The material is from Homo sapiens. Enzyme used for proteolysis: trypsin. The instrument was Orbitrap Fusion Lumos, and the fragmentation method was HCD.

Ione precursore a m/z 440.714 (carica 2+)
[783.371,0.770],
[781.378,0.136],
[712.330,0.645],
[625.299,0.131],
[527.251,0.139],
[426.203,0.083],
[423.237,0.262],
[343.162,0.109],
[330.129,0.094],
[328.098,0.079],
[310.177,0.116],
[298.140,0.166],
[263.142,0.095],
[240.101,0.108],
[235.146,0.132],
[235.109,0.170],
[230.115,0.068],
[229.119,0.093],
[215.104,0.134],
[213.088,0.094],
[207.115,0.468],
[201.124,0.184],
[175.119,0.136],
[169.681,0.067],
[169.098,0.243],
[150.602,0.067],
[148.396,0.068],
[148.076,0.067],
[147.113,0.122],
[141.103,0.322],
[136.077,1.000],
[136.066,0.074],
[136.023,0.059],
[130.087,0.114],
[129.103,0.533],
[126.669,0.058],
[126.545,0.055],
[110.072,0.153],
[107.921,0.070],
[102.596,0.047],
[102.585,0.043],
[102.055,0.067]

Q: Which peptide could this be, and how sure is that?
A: PASSDFTR
Est. probability: 0.99
Competing matches: none

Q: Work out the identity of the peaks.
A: 783.37 = y7, 712.33 = y6, 141.10 = a2, 423.24 = y3, 169.10 = b2, 175.12 = y1, 625.30 = y5, 343.16 = b4

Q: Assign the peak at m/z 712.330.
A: The annotation at m/z 712.330 is y6, which stands for the last 6 residues (SSDFTR), charge 1+.

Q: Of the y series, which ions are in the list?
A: y1, y3, y5, y6 and y7.

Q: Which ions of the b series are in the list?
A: b2 and b4.

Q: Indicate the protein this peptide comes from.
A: RRP12-like protein (RRP12, Q5JTH9), residues 743 to 750.